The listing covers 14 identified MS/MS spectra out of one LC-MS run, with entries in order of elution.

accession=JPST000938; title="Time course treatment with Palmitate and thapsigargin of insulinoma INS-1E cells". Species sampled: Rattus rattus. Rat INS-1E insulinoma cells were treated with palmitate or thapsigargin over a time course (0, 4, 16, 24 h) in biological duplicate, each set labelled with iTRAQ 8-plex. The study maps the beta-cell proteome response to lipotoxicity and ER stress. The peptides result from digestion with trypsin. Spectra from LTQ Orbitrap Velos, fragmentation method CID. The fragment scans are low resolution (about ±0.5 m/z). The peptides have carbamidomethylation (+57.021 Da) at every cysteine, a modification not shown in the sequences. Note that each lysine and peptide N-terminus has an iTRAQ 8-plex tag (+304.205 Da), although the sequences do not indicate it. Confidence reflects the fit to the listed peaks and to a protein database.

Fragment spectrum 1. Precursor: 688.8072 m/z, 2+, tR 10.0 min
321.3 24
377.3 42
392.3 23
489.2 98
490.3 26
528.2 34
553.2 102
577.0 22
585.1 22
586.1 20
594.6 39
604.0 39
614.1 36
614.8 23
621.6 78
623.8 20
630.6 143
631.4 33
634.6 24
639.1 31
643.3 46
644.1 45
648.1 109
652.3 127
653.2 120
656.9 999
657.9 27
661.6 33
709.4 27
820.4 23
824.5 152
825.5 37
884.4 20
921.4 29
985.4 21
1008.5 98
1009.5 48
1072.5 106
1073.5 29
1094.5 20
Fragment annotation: 553.2 y4, 985.4 y8, 392.3 b1, 709.4 b4, 824.5 b5, 825.5 b5 M+1
Peptide call: STSEDCM[Oxidation]AR - fairly confident
Molecular formula: C45[13C]7H89N16[15N]O22S2; Intensity explained: 12%; Precursor neutral mass: 1375.600 Da

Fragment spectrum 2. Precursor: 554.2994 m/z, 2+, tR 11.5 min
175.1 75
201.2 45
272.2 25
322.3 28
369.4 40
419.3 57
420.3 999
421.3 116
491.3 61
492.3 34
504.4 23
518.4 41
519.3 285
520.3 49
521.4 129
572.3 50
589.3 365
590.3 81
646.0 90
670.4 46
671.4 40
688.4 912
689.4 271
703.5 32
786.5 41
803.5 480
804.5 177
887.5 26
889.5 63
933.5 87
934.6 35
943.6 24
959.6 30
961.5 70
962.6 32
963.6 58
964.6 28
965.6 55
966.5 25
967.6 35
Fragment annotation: 175.1 y1, 589.3 y5, 688.4 y6, 420.3 b1, 519.3 b2, 703.5 b4, 933.5 b6, 572.3 y5-17, 670.4 y6-18, 786.5 b5-18, 491.3 a2, 421.3 b1 M+1, 520.3 b2 M+1, 590.3 y5 M+1, 689.4 y6 M+1, 934.6 b6 M+1
Peptide call: DVPSTER - confident
Molecular formula: C39[13C]7H78N13[15N]O17; Intensity explained: 68%; Precursor neutral mass: 1106.584 Da

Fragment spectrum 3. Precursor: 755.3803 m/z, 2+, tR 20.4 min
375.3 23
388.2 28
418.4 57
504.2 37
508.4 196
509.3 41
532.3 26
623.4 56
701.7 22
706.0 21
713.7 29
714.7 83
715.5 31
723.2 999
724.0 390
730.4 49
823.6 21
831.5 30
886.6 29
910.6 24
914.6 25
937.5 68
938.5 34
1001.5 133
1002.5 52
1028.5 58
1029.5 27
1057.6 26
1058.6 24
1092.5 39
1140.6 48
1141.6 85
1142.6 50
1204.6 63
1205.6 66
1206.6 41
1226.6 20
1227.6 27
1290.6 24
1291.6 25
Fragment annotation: 375.3 y3, 504.2 y4, 730.4 y6, 831.5 y7, 1092.5 y9, 418.4 b1, 532.3 b2
Peptide call: LNM[Oxidation]TPEEAER - fairly confident
Molecular formula: C55[13C]7H104N17[15N]O23S; Intensity explained: 8%; Precursor neutral mass: 1508.746 Da

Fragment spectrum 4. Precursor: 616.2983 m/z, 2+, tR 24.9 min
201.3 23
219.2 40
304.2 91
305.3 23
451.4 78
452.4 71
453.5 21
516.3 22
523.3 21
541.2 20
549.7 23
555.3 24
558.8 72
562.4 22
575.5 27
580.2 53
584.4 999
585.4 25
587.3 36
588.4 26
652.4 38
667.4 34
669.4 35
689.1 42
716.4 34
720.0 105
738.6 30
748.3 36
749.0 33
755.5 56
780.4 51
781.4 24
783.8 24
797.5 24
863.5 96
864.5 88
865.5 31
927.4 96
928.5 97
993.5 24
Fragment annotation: 304.2 y2, 580.2 y4, 780.4 y6, 452.4 b1, 523.3 b2, 652.4 b3, 928.5 b5, 453.5 b1 M+1
Peptide call: FAEM[Oxidation]EER - fairly confident
Molecular formula: C45[13C]7H82N13[15N]O18S; Intensity explained: 16%; Precursor neutral mass: 1230.582 Da

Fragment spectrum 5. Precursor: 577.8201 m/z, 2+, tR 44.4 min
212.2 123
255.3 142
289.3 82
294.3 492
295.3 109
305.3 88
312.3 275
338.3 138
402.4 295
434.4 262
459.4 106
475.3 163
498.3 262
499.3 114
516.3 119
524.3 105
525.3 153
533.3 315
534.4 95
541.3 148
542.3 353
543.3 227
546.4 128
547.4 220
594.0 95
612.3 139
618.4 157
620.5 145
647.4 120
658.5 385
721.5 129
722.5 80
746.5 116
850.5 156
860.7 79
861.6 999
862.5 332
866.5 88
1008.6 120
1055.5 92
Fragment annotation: 721.5 y7, 434.4 b1, 547.4 b2, 618.4 b3, 861.6 b6-18, 862.5 b6-18 M+1
Peptide call: ELASSSTR - fairly confident
Molecular formula: C40[13C]7H83N14[15N]O18; Intensity explained: 27%; Precursor neutral mass: 1153.626 Da

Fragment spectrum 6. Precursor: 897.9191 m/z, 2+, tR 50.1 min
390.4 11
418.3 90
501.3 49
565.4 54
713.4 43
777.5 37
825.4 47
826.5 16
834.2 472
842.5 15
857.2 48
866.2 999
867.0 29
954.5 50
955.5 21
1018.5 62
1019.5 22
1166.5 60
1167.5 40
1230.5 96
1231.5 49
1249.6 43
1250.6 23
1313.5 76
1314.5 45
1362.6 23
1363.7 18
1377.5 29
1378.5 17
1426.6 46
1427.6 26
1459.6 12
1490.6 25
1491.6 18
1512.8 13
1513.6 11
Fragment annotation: 1018.5 y8, 1230.5 y10, 1377.5 y11, 418.3 b1, 565.4 b2, 777.5 b4, 390.4 a1, 1019.5 y8 M+1, 1231.5 y10 M+1, 1378.5 y11 M+1
Peptide call: LM[Oxidation]PDEGSM[Oxidation]YYPR - fairly confident
Molecular formula: C71[13C]7H119N18[15N]O25S2; Intensity explained: 17%; Precursor neutral mass: 1793.824 Da

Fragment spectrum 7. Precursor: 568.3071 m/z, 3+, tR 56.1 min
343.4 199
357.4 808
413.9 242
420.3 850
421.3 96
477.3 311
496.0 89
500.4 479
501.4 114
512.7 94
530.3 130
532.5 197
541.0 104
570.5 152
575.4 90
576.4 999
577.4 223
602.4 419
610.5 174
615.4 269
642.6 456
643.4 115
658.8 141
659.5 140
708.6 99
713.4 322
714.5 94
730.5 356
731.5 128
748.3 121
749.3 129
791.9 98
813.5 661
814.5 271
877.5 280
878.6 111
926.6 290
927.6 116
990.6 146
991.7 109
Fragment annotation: 500.4 y4, 615.4 y5, 730.5 y6, 877.5 y7, 990.6 y8, 496.0 y8^2+, 642.6 y11^2+, 420.3 b1, 477.3 b2, 576.4 b3, 713.4 b4, 357.4 b4^2+, 413.9 b5^2+, 602.4 b8^2+, 658.8 b9^2+, 708.6 b10^2+, 421.3 b1 M+1, 501.4 y4 M+1, 577.4 b3 M+1, 714.5 b4 M+1, 731.5 y6 M+1, 878.6 y7 M+1, 991.7 y8 M+1
Peptide call: DGVHLM[Oxidation]DDIVIR - confident
Molecular formula: C66[13C]7H123N20[15N]O23S; Intensity explained: 70%; Precursor neutral mass: 1701.899 Da

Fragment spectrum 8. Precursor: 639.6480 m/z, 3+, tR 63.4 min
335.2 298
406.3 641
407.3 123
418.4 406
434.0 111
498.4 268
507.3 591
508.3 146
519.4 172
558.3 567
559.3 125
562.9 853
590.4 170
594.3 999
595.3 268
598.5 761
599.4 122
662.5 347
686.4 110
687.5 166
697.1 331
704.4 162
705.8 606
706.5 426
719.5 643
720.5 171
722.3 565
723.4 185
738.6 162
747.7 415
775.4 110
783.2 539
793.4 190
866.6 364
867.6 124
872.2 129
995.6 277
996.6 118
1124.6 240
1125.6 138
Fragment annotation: 335.2 y2, 406.3 y3, 507.3 y4, 594.3 y5, 722.3 y6, 793.4 y7, 418.4 b1, 519.4 b2, 590.4 b3, 719.5 b4, 866.6 b5, 434.0 b5^2+, 995.6 b6, 498.4 b6^2+, 1124.6 b7, 562.9 b7^2+, 598.5 b8^2+, 662.5 b9^2+, 705.8 b10^2+, 872.2 b13^2+, 704.4 y6-18, 775.4 y7-18, 697.1 b10-18^2+, 747.7 b11-18^2+, 783.2 b12-18^2+, 407.3 y3 M+1, 508.3 y4 M+1, 595.3 y5 M+1, 720.5 b4 M+1, 723.4 y6 M+1, 867.6 b5 M+1, 996.6 b6 M+1, 1125.6 b7 M+1
Peptide call: LTAEFEEAQSTACR - confident
Molecular formula: C73[13C]7H129N22[15N]O29S; Intensity explained: 87%; Precursor neutral mass: 1915.922 Da

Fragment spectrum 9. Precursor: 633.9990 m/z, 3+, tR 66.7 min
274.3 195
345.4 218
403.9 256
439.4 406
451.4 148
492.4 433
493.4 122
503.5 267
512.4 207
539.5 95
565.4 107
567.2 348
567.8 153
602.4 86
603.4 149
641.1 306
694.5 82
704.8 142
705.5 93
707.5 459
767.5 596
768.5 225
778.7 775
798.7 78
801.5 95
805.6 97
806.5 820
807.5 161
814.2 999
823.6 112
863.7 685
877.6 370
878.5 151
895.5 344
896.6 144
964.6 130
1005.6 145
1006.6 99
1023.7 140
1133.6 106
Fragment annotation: 274.3 y2, 345.4 y3, 492.4 y4, 767.5 y6, 895.5 y7, 1023.7 y8, 512.4 y8^2+, 707.5 b4, 806.5 b5, 403.9 b5^2+, 877.6 b6, 1005.6 b7, 503.5 b7^2+, 1133.6 b8, 567.2 b8^2+, 641.1 b9^2+, 704.8 b10^2+, 778.7 b11^2+, 814.2 b12^2+, 863.7 b13^2+, 602.4 y5-18, 603.4 y5-17, 439.4 b6^2+ or y7-18^2+, 493.4 y4 M+1, 768.5 y6 M+1, 807.5 b5 M+1, 878.5 b6 M+1, 896.6 y7 M+1, 1006.6 b7 M+1
Peptide call: SEADVAQQFQFAVR - confident
Molecular formula: C77[13C]7H130N23[15N]O26; Intensity explained: 89%; Precursor neutral mass: 1898.975 Da

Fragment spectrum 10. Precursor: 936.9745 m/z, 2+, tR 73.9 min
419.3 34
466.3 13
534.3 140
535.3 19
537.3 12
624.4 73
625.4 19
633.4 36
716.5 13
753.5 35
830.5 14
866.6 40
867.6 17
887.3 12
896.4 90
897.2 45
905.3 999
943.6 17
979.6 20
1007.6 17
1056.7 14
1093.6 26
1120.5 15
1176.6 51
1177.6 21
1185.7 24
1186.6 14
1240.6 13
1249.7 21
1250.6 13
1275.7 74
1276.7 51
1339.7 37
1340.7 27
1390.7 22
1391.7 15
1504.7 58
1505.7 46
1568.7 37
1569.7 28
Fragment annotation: 466.3 y4, 537.3 y5, 624.4 y6, 753.5 y7, 1093.6 y10, 1339.7 y12, 419.3 b1, 534.3 b2, 633.4 b3, 1007.6 b6, 1249.7 b8, 1390.7 b10-17, 535.3 b2 M+1, 625.4 y6 M+1, 1250.6 b8 M+1, 1340.7 y12 M+1, 1391.7 b10-17 M+1
Peptide call: NDVM[Oxidation]NLLESAGFSR - confident
Molecular formula: C72[13C]7H129N22[15N]O27S; Intensity explained: 25%; Precursor neutral mass: 1871.934 Da

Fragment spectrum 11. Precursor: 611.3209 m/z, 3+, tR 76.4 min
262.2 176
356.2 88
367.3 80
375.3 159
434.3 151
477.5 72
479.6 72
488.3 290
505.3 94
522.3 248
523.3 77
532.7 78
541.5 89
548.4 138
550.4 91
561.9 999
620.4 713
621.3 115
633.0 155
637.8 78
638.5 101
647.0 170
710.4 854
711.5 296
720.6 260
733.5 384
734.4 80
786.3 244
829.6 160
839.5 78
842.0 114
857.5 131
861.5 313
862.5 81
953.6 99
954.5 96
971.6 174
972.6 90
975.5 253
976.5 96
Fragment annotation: 262.2 y2, 375.3 y3, 522.3 y4, 710.4 y6, 356.2 y6^2+, 857.5 y7, 971.6 y8, 550.4 y9^2+, 434.3 b1, 505.3 b2, 620.4 b3, 733.5 b4, 861.5 b5, 975.5 b6, 488.3 b6^2+, 561.9 b7^2+, 786.3 b11^2+, 829.6 b12^2+, 839.5 y7-18, 953.6 y8-18, 541.5 y9-18^2+, 647.0 b9-18^2+, 720.6 b10-18^2+, 523.3 y4 M+1, 621.3 b3 M+1, 711.5 y6 M+1, 734.4 b4 M+1, 862.5 b5 M+1, 972.6 y8 M+1, 976.5 b6 M+1
Peptide call: EADIQNFTSFISR - confident
Molecular formula: C74[13C]7H126N21[15N]O26; Intensity explained: 88%; Precursor neutral mass: 1830.941 Da

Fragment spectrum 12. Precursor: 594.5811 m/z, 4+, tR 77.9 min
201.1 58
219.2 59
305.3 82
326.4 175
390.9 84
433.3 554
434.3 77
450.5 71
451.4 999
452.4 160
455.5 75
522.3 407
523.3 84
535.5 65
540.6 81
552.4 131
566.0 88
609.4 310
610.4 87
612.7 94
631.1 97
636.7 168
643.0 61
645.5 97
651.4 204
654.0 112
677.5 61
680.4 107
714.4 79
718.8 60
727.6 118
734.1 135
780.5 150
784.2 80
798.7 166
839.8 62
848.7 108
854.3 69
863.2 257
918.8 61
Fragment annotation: 451.4 y1, 522.3 y2, 609.4 y3, 305.3 y3^2+, 680.4 y4, 535.5 y7^2+, 734.1 y11^2+, 798.7 y12^2+, 863.2 y13^2+, 433.3 b1, 651.4 b3, 326.4 b3^2+, 780.5 b4, 390.9 b4^2+, 654.0 b9^2+, 727.6 b10^2+, 784.2 b11^2+, 848.7 b12^2+, 552.4 a2, 452.4 y1 M+1, 523.3 y2 M+1, 610.4 y3 M+1
Peptide call: QFAEENGLLFLEASAK - confident
Molecular formula: C94[13C]14H171N25[15N]2O32; Intensity explained: 76%; Precursor neutral mass: 2374.295 Da

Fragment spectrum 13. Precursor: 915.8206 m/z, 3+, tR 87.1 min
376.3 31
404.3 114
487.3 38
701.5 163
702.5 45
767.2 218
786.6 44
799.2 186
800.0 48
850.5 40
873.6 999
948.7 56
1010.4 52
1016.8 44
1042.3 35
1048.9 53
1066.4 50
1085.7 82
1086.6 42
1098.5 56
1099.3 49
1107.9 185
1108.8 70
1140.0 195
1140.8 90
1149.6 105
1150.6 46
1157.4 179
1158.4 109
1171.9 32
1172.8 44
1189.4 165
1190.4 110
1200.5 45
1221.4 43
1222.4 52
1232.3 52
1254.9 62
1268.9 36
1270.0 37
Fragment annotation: 1010.4 y8, 799.2 y13^2+, 948.7 y16^2+, 1048.9 y18^2+, 1171.9 y20^2+, 404.3 b1, 850.5 b5, 1149.6 b8, 1042.3 b16^2+, 376.3 a1, 1150.6 b8 M+1
Peptide call: VM[Oxidation]VAEALDISRETYLAILM[Oxidation]DR - fairly confident
Molecular formula: C112[13C]7H201N30[15N]O38S2; Intensity explained: 18%; Precursor neutral mass: 2744.440 Da

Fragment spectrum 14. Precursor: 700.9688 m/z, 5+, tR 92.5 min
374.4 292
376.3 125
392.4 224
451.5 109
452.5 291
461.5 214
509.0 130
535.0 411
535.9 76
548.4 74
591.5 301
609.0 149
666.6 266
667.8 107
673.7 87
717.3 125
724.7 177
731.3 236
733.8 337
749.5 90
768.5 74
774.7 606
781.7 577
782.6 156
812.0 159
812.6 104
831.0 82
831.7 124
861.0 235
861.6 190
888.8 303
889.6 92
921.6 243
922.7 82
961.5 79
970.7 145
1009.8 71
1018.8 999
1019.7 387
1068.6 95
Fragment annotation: 509.0 y5^2+, 609.0 y7^2+, 666.6 y8^2+, 831.0 y11^2+, 888.8 y12^2+, 1018.8 y14^2+, 717.3 y15^3+, 812.0 y18^3+, 861.0 y19^3+, 392.4 b1, 749.5 b4, 921.6 b6, 1068.6 b7, 535.0 b7^2+, 591.5 b8^2+, 970.7 b15^2+, 1009.8 y14-18^2+, 461.5 b6^2+ or a2, 731.3 b4-18 or y9^2+, 781.7 b12^2+ or y10^2+, 922.7 b6 M+1
Peptide call: SPPYTAFLGNLPYDVTEDSIKDFFR - confident
Molecular formula: C149[13C]14H242N36[15N]2O47; Intensity explained: 60%; Precursor neutral mass: 3499.808 Da